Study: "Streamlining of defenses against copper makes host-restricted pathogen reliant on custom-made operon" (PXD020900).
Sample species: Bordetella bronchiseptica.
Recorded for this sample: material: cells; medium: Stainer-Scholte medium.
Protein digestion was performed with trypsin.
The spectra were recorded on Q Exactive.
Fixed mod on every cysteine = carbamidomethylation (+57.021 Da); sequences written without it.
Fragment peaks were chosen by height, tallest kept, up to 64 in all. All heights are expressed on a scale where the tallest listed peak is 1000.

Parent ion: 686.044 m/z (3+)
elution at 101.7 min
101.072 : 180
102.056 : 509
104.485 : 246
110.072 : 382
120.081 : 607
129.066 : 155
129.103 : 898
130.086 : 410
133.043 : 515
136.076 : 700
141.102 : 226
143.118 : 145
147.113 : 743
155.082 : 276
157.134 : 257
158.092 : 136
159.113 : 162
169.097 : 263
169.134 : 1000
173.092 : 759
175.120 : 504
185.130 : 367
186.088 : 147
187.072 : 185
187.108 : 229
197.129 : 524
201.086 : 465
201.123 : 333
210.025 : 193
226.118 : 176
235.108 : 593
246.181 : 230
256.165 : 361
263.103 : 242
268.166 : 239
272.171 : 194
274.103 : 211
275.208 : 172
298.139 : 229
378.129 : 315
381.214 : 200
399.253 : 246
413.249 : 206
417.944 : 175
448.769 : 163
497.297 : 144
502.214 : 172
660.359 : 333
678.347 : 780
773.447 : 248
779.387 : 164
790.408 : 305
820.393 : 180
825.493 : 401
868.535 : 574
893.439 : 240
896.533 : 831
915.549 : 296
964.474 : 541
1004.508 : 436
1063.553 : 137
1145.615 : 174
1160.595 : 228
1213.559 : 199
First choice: KRLEGLGAAPVANTPAEYAK
Certainty: 0.90
Alternatives: nothing close
Modified residues: none; Chemical formula: C91H150N26O28; Calculated mass: 2055.1113 Da; Intensity explained: 40%; Protein's organism: Bordetella bronchiseptica; Precursor neutral mass: 2055.110 Da; Stretches of unproven order: K1-A8, P15-E17, Y18-A19
Peaks accounted for: {"147.113": "y1", "381.214": "y3", "678.347": "y6", "779.387": "y7", "893.439": "y8", "964.474": "y9", "1063.553": "y10", "1160.595": "y11", "825.493": "b8", "413.249": "b8^2+", "896.533": "b9", "448.769": "b9^2+", "497.297": "b10^2+", "129.103": "y1-18", "130.086": "y1-17", "201.123": "y2-17", "868.535": "a9", "268.166": "int APV", "298.139": "int PAE", "102.056": "Imm-E", "136.076": "Imm-Y"}